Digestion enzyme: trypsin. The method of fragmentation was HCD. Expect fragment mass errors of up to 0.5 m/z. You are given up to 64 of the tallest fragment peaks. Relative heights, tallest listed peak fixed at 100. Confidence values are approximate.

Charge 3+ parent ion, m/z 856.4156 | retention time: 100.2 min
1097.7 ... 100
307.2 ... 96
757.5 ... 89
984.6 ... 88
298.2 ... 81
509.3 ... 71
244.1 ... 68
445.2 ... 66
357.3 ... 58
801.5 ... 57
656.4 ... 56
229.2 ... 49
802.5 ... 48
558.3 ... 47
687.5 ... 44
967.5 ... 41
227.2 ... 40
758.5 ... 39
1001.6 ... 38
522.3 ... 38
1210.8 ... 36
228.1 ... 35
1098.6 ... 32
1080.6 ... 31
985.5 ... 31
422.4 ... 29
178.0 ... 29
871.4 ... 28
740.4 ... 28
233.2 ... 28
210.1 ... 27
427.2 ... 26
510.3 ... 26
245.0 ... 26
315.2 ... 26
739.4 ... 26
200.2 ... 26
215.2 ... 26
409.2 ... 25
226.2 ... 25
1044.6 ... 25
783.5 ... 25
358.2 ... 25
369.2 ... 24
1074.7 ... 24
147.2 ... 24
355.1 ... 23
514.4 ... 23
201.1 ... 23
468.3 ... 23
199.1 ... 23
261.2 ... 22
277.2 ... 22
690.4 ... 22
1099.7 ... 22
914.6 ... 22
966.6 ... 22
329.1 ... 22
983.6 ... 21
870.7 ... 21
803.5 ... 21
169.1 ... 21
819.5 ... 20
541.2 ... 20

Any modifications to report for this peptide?
Yes, report carbamidomethylation on C21.

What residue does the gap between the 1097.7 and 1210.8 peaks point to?
The match is leucine or isoleucine (L/I): gap 113.1, residue mass 113.1.

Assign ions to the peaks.
y1 (147.2) | y2 (307.2) | y3 (422.4) | y4 (509.3) | y5 (656.4) | y6 (757.5) | y7 (870.7) | y8 (984.6) | y9 (1097.7) | y10 (1210.8) | b2 (229.2) | b3 (357.3) | b7 (801.5) | b8 (914.6) | y6-H2O (739.4) | y6-NH3 (740.4) | y8-H2O (966.6) | b7-H2O or b14-H2O++ (783.5) | y4 iso1 (510.3) | y6 iso1 (758.5) | y8 iso1 (985.5) | y9 iso1 (1098.6)

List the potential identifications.
IDQPAEFIEDQAILNLTFSDC[+57.0215]K (prob. 99%)

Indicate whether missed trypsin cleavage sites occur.
None.

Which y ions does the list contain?
y1, y2, y3, y4, y5, y6, y7, y8, y9 and y10.

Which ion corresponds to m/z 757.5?
At m/z 757.5 the ion is y6, which denotes the last 6 residues (TFSDCK), charge 1+.

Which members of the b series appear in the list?
b2, b3, b7 and b8.